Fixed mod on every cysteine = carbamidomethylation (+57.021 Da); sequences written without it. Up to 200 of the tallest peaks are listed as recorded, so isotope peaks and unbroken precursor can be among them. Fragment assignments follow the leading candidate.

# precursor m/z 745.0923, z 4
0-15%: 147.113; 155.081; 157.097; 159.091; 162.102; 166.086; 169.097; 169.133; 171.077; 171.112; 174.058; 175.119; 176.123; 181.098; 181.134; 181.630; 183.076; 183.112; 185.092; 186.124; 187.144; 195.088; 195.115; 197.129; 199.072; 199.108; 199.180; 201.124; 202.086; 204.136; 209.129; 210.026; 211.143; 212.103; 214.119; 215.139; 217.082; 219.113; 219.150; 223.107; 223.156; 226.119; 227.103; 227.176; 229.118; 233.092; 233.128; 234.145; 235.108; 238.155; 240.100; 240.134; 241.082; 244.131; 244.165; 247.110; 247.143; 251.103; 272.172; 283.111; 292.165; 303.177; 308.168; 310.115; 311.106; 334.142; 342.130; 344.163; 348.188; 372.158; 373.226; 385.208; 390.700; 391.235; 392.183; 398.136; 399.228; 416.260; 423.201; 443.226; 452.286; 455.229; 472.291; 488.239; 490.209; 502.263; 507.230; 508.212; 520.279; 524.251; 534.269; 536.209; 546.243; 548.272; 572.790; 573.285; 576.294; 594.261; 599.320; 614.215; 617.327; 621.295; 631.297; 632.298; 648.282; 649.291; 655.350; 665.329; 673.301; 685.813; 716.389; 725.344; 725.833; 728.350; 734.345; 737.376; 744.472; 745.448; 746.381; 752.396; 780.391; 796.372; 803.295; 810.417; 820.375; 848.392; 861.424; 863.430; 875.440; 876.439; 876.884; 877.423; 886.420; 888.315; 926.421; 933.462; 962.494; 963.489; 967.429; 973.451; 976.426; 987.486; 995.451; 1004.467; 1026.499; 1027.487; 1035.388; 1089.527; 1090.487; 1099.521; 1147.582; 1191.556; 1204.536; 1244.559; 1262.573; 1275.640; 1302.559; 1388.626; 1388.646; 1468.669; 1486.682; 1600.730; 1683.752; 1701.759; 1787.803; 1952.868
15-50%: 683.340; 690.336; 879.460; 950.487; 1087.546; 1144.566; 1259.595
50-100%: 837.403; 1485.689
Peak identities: [(175.119, "y1"), (303.177, "y2"), (416.260, "y3"), (576.294, "y4"), (690.336, "y5"), (837.403, "y6"), (950.487, "y7"), (1087.546, "y8"), (1144.566, "y9"), (572.790, "y9++"), (1259.595, "y10"), (1388.646, "y11"), (1485.689, "y12"), (1600.730, "y13"), (1701.759, "y14"), (976.426, "y16++"), (292.165, "b2"), (391.235, "b3"), (520.279, "b4"), (683.340, "b5"), (780.391, "b6"), (390.700, "b6++"), (879.460, "b7"), (1026.499, "b8"), (673.301, "y5-NH3"), (820.375, "y6-NH3"), (933.462, "y7-NH3"), (685.813, "y11-H2O++"), (1468.669, "y12-NH3"), (734.345, "y12-H2O++"), (1683.752, "y14-H2O"), (967.429, "y16-H2O++"), (1090.487, "y18-H2O++"), (373.226, "b3-H2O"), (502.263, "b4-H2O"), (665.329, "b5-H2O"), (962.494, "b8-CH4SO"), (752.396, "a6"), (169.133, "int(PV-CO)"), (195.088, "int(GH)"), (197.129, "int(PV)"), (199.072, "int(TD-H2O)"), (199.108, "int(PE-CO)"), (201.124, "int(VE-CO)"), (217.082, "int(TD)"), (223.107, "int(YS-CO)"), (227.103, "int(PE)"), (229.118, "int(VE)"), (233.092, "int(YS-H2O)"), (247.110, "int(VM(ox))"), (251.103, "int(YS)"), (283.111, "int(M(ox)Y-CO)"), (310.115, "int(N(deam)GH)"), (311.106, "int(M(ox)Y)"), (342.130, "int(DPE)"), (344.163, "int(PVM(ox))"), (392.183, "int(VEY)"), (398.136, "int(M(ox)YS)"), (423.201, "int(N(deam)GHI)"), (507.230, "int(YPVM(ox))"), (536.209, "int(PEN(deam)GH)"), (594.261, "int(PVM(ox)YS)"), (649.291, "int(PEN(deam)GHI)"), (176.123, "y1 isotope"), (1486.682, "y12 isotope")]
ID: YKVEYPVM(ox)YSTDPEN(deam)GHIFNCIQR
Chance of being right: 99%
Other candidates: none close
Modifications: oxidation on M8 and deamidation on N15 | Formula: C132H193N33O42S2 | Calculated monoisotopic mass: 2976.3422 Da | Backbone bonds with an ion: 21 of 23 | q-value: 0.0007 | Protein's organism: Cricetulus griseus | Neutral mass: 2976.340 Da

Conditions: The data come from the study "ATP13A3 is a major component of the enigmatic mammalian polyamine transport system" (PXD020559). Sampled organism(s): Cricetulus griseus. Membrane fractions solubilised with amphipol A8-35, reduced with DTT, alkylated with iodoacetamide, trypsin digested; label-free nano LC-MS/MS (uPAC column, Ultimate 3000) on a Q Exactive HF, HCD fragmentation, processed with MaxQuant. Conditions of this sample: strain: CHO cells; material: cells; extract: membrane fraction. The enzyme used for digestion was trypsin. The spectra were recorded on Q Exactive HF. Fragments with a clear isotope pattern were recalculated as singly charged ions.